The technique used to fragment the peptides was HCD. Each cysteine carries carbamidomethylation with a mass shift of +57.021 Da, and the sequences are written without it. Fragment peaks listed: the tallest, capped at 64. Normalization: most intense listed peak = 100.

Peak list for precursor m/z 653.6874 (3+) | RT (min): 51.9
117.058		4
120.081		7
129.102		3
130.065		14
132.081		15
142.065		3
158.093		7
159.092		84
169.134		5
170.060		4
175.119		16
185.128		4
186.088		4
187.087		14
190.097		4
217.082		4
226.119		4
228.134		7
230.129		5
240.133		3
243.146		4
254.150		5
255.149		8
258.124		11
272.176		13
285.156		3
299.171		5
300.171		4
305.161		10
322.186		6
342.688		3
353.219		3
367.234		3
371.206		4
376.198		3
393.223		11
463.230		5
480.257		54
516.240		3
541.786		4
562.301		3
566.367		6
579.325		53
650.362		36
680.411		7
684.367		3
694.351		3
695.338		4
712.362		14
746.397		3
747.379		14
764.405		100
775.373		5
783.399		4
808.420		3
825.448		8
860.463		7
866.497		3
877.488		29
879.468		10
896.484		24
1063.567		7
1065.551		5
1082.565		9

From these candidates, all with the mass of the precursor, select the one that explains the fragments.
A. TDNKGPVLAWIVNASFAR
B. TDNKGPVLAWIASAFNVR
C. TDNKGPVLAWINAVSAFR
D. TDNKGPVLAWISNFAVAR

Select C (TDNKGPVLAWINAVSAFR). Counting the matched b and y ions gives 13 for A, 11 for B, 16 for C and 11 for D.

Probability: 0.99
Ion assignments: 120.081 immonium F; 158.093 y1-NH3; 159.092 immonium W; 175.119 y1; 185.128 int. LA; 186.088 int. NA; 217.082 b2; 228.134 int. IN; 230.129 int. AW-CO; 243.146 int. NK; 254.150 int. GPV; 258.124 int. AW; 272.176 int. WI-CO; 285.156 int. NAV; 299.171 int. INA; 300.171 int. WI; 305.161 y2-NH3; 322.186 y2; 367.234 int. GPVL; 371.206 int. LAW; 376.198 y3-NH3; 393.223 y3; 463.230 y4-NH3; 480.257 y4; 516.240 b5; 541.786 b10++; 562.301 y5-NH3; 579.325 y5; 650.362 y6; 680.411 int. PVLAWI; 684.367 a7; 694.351 b7-H2O; 695.338 b7-NH3; 712.362 b7; 746.397 y7-H2O; 747.379 y7-NH3; 764.405 y7; 808.420 b8-NH3; 825.448 b8; 860.463 y8-NH3; 877.488 y8; 896.484 b9; 1063.567 y9; 1082.565 b10